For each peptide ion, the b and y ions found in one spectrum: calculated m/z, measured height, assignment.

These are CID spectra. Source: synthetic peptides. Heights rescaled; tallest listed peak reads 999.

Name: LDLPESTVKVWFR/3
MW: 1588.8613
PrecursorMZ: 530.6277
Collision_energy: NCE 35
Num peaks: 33
161.60 1 y2²⁺
175.12 6 y1
229.12 114 b2
254.64 2 y3²⁺
304.17 5 y4²⁺
322.19 8 y2
342.20 91 b3
368.22 13 y5²⁺
417.75 13 y6²⁺
439.26 8 b4
468.28 15 y7²⁺
508.27 54 y3
511.79 35 y8²⁺
541.81 2 b10²⁺
568.30 7 b5
576.31 94 y9²⁺
607.34 20 y4
624.84 817 y10²⁺
634.85 5 b11²⁺
655.33 4 b6
681.38 999 y11²⁺
708.38 4 b12²⁺
735.43 6 y5
738.90 312 y12²⁺
756.38 3 b7
834.50 3 y6
855.45 3 b8
935.55 1 y7
983.54 1 b9
1022.58 1 y8
1082.61 1 b10
1151.62 1 y9
1248.67 1 y10

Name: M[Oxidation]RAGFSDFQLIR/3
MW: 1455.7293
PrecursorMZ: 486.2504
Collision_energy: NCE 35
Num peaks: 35
175.12 206 y1
188.09 1 b3²⁺
201.15 14 y3²⁺
216.60 2 b4²⁺
265.18 70 y4²⁺
288.20 487 y2
290.14 29 b5²⁺
304.14 18 b2
333.66 122 b6²⁺
338.71 318 y5²⁺
375.18 15 b3
391.17 371 b7²⁺
396.22 109 y6²⁺
401.29 827 y3
432.20 55 b4
464.70 431 b8²⁺
513.27 22 y8²⁺
528.73 405 b9²⁺
529.35 999 y4
541.79 9 y9²⁺
577.30 55 y10²⁺
579.27 165 b5
585.27 596 b10²⁺
641.82 452 b11²⁺
655.35 7 y11²⁺
666.30 120 b6
676.41 208 y5
781.33 275 b7
791.44 85 y6
878.47 23 y7
928.40 42 b8
1025.54 1 y8
1056.46 6 b9
1153.60 1 y10
1169.54 4 b10

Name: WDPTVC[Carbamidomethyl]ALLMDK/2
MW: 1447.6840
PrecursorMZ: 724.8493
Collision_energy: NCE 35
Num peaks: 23
262.14 77 y2
302.11 79 b2
393.18 41 y3
399.17 22 b3
475.25 9 y8²⁺
500.21 7 b4
506.26 51 y4
574.30 999 y10²⁺
599.28 60 b5
619.35 28 y5
631.81 42 y11²⁺
690.39 46 y6
759.31 15 b6
830.35 13 b7
850.42 142 y7
943.43 33 b8
949.48 46 y8
1050.53 44 y9
1056.52 27 b9
1147.58 391 y10
1187.56 82 b10
1262.61 13 y11
1302.59 14 b11

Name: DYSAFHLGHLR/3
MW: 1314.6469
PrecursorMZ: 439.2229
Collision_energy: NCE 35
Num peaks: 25
144.61 1 y2²⁺
175.12 23 y1
213.13 32 y3²⁺
279.10 904 b2
288.20 57 y2
298.19 127 y5²⁺
361.15 8 b6²⁺
366.13 113 b3
366.72 368 y6²⁺
425.26 50 y3
440.25 28 y7²⁺
446.20 7 b8²⁺
475.77 999 y8²⁺
482.28 246 y4
571.27 5 b10²⁺
584.24 10 b5
595.37 200 y5
600.82 54 y10²⁺
721.29 13 b6
732.43 25 y6
834.38 1 b7
879.49 4 y7
891.40 1 b8
950.53 1 y8
1037.56 1 y9

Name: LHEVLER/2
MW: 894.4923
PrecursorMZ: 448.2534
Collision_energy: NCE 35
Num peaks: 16
175.12 1 y1
240.13 1 b4²⁺
251.15 820 b2
258.66 1 y4²⁺
296.68 1 b5²⁺
304.16 41 y2
361.20 1 b6²⁺
380.19 232 b3
391.71 5 y6²⁺
417.25 114 y3
479.26 50 b4
516.31 352 y4
592.35 31 b5
645.36 999 y5
721.39 55 b6
782.42 23 y6

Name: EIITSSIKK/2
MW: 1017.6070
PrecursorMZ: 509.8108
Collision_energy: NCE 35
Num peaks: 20
147.11 24 y1
238.17 1 y4²⁺
243.13 233 b2
275.21 54 y2
281.68 3 y5²⁺
332.21 70 y6²⁺
356.22 50 b3
388.75 434 y7²⁺
436.76 11 b8²⁺
445.29 148 y8²⁺
457.27 37 b4
475.32 137 y4
544.30 33 b5
562.36 449 y5
631.33 13 b6
663.40 999 y6
744.41 21 b7
776.49 882 y7
872.51 58 b8
889.57 6 y8

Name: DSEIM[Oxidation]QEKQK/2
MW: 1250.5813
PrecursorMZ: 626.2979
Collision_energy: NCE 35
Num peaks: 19
275.17 133 y2
332.11 144 b3
403.27 246 y3
404.21 71 y6²⁺
445.19 123 b4
460.75 240 y7²⁺
525.27 227 y8²⁺
532.31 242 y4
553.25 104 b9²⁺
568.78 999 y9²⁺
592.23 124 b5
660.37 200 y5
720.29 51 b6
807.40 491 y6
849.33 187 b7
920.49 121 y7
977.42 65 b8
1049.53 66 y8
1105.48 344 b9

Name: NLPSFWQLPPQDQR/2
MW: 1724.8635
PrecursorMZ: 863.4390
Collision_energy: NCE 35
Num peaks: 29
303.18 42 y2
325.19 3 b3
412.22 3 b4
418.20 16 y3
427.23 1 y7²⁺
491.26 1 y8²⁺
546.26 4 y4
559.29 10 b5
584.30 1 y9²⁺
643.32 31 y5
657.83 3 y10²⁺
701.35 4 y11²⁺
740.37 999 y6
745.37 35 b6
749.88 655 y12²⁺
806.42 31 y13²⁺
853.45 110 y7
873.43 23 b7
981.51 53 y8
986.51 402 b8
1083.56 17 b9
1167.59 66 y9
1180.61 2 b10
1308.67 21 b11
1314.66 14 y10
1401.69 5 y11
1423.70 44 b12
1498.74 35 y12
1551.76 8 b13